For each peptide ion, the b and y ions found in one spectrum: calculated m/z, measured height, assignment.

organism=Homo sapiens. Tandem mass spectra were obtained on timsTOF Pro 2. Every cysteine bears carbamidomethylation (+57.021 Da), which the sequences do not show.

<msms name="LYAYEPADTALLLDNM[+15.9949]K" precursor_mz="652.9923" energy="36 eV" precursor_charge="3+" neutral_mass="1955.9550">
<mass_to_charge>1317.672 1208.583 1149.582 1095.499 1034.555 1024.462 933.507 923.415 862.470 808.388 749.386 737.350 723.861 659.340 640.298 636.302 523.218 511.255 431.739 408.191 375.197 348.192 294.148 277.155</mass_to_charge>
<relInt>29.5 12.1 17.9 17.9 23.5 21.3 24.0 22.8 28.8 11.6 100.0 26.4 19.4 23.5 41.9 59.3 19.8 13.3 29.1 18.2 18.4 26.9 27.4 18.2</relInt>
<ann>"y12" "b11" "y10" "b10" "y9" "b9" "y8" "b8" "y7" "b7" "y6" "b6" "y13 2+" "y12 2+" "b5" "y5" "y4" "b4" "y7 2+" "y3" "y6 2+" "b3" "y2" "b2"</ann>
</msms>

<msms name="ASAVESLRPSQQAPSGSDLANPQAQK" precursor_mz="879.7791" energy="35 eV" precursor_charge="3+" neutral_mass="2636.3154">
<mass_to_charge>1325.681 1312.649 1182.083 1090.556 1071.543 990.498 976.987 884.927 820.405 814.442 685.363 663.344 658.341 656.828 627.826 474.267 458.225 407.725 346.208</mass_to_charge>
<relInt>33.9 40.0 26.1 40.9 46.9 100.0 49.6 7.8 79.2 89.6 62.6 85.2 87.0 65.2 19.1 46.9 75.6 7.8 71.3</relInt>
<ann>"b13" "y13" "b24 2+" "y21 2+" "y10" "y19 2+" "b20 2+" "b18 2+" "y16 2+" "b8" "y6" "b13 2+" "b7" "y13 2+" "b12 2+" "y4" "b5" "b8 2+" "y3"</ann>
</msms>

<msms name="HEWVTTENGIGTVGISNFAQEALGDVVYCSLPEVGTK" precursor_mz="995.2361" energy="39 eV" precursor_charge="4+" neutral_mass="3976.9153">
<mass_to_charge>1636.825 1363.656 1252.624 1071.516 1054.459 1018.504 883.394 841.413 630.346 552.257 527.733 305.182</mass_to_charge>
<relInt>44.1 67.8 40.7 62.7 39.0 72.0 50.8 28.0 95.8 44.9 100.0 68.7</relInt>
<ann>"y15" "b26 2+" "y11" "b20 2+" "b9" "y19 2+" "b7" "b16 2+" "y6" "b4" "b9 2+" "y3"</ann>
</msms>

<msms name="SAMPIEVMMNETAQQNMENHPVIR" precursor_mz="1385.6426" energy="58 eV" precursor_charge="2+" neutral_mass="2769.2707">
<mass_to_charge>1237.611 859.405 621.383 500.254 484.324</mass_to_charge>
<relInt>90.5 97.3 47.3 100.0 62.2</relInt>
<ann>"y10" "b8" "y5" "b5" "y4"</ann>
</msms>

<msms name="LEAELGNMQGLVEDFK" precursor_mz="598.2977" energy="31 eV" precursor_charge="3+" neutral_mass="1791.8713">
<mass_to_charge>1384.678 1066.524 1043.483 935.483 858.403 807.425 750.403 727.362 637.319 613.319 556.298 538.251 443.214 409.208 314.171 243.134</mass_to_charge>
<relInt>2.8 2.8 3.2 25.3 19.3 100.0 16.5 25.0 21.2 53.5 24.0 20.6 28.8 18.4 20.9 39.2</relInt>
<ann>"b13" "y9" "b10" "y8" "b8" "y7" "y6" "b7" "y5" "b6" "b5" "y4" "b4" "y3" "b3" "b2"</ann>
</msms>

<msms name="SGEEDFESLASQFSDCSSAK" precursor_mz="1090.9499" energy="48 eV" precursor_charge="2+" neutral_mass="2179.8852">
<mass_to_charge>1516.658 1387.616 1280.528 1187.500 1152.469 1116.463 1065.437 1029.431 994.400 901.372 881.316 794.284 754.304 667.272 665.241 552.245 518.173 403.146 392.214 305.182</mass_to_charge>
<relInt>25.0 40.3 33.3 29.2 43.8 100.0 42.4 62.5 13.2 66.0 63.9 61.1 96.5 36.1 34.0 48.6 100.0 42.4 32.6 61.8</relInt>
<ann>"y14" "y13" "b12" "y11" "b11" "y10" "b10" "y9" "b9" "y8" "b8" "b7" "y7" "y6" "b6" "y5" "b5" "b4" "y4" "y3"</ann>
</msms>

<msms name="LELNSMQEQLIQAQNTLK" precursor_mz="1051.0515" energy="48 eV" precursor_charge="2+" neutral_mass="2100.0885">
<mass_to_charge>1413.770 1299.661 1285.711 1186.577 1156.668 1073.493 1028.610 945.435 915.526 816.392 802.442 688.333 674.383 603.346 557.293 475.287 470.261 356.218 243.134</mass_to_charge>
<relInt>61.8 18.4 41.2 50.7 44.8 43.4 86.8 65.4 29.4 14.0 100.0 44.8 94.9 32.3 86.8 80.9 58.8 27.2 40.4</relInt>
<ann>"y12" "b11" "y11" "b10" "y10" "b9" "y9" "b8" "y8" "b7" "y7" "b6" "y6" "y5" "b5" "y4" "b4" "b3" "b2"</ann>
</msms>

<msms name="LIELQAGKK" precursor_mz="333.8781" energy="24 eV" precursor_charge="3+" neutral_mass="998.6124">
<mass_to_charge>773.452 644.409 531.325 403.266 356.218 332.229 275.208</mass_to_charge>
<relInt>32.9 48.5 84.4 100.0 39.5 56.3 53.3</relInt>
<ann>"y7" "y6" "y5" "y4" "b3" "y3" "y2"</ann>
</msms>

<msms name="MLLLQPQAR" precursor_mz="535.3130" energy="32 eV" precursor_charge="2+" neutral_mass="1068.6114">
<mass_to_charge>938.578 825.494 712.410 599.326 471.267 374.215 358.216 245.132</mass_to_charge>
<relInt>35.3 100.0 61.3 83.2 46.2 17.1 22.6 38.0</relInt>
<ann>"y8" "y7" "y6" "y5" "y4" "y3" "b3" "b2"</ann>
</msms>

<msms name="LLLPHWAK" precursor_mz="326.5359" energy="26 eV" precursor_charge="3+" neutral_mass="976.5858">
<mass_to_charge>638.341 541.288 404.229 319.674 218.150</mass_to_charge>
<relInt>86.9 62.6 66.7 93.9 100.0</relInt>
<ann>"y5" "y4" "y3" "y5 2+" "y2"</ann>
</msms>

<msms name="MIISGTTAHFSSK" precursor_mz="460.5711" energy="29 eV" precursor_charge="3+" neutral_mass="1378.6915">
<mass_to_charge>1022.490 935.458 878.437 777.389 676.341 605.304 603.317 568.291 511.749 468.245 468.233 439.722 389.198 321.177</mass_to_charge>
<relInt>59.0 97.7 30.2 28.3 44.3 20.8 30.2 43.4 84.0 59.4 67.0 42.9 100.0 39.2</relInt>
<ann>"y10" "y9" "y8" "y7" "y6" "y5" "b6" "y11 2+" "y10 2+" "y4" "y9 2+" "y8 2+" "y7 2+" "y3"</ann>
</msms>

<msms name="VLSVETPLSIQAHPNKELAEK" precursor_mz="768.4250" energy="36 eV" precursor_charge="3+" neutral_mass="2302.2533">
<mass_to_charge>1264.664 1136.606 1102.600 1065.569 1046.058 1014.560 1002.542 953.007 928.510 926.519 888.486 839.487 837.962 831.457 789.436 732.894 688.383 629.350 589.319 528.303 460.277 399.260 347.193 300.192 213.160</mass_to_charge>
<relInt>20.4 29.6 40.8 35.9 73.8 30.6 63.1 100.0 30.6 35.9 34.0 32.0 76.7 35.4 60.7 29.6 17.0 44.7 25.7 56.3 41.7 33.5 44.2 59.2 42.2</relInt>
<ann>"y11" "y10" "y20 2+" "y9" "y19 2+" "b19 2+" "y18 2+" "y17 2+" "y8" "b9" "y16 2+" "b8" "y15 2+" "y7" "y14 2+" "y13 2+" "b13 2+" "b6" "y5" "b5" "y4" "b4" "y3" "b3" "b2"</ann>
</msms>

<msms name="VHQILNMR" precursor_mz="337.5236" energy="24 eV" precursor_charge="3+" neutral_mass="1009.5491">
<mass_to_charge>774.429 533.286 478.277 420.202 365.193 306.159 237.135</mass_to_charge>
<relInt>54.9 25.6 64.1 84.6 100.0 46.1 42.6</relInt>
<ann>"y6" "y4" "b4" "y3" "b3" "y2" "b2"</ann>
</msms>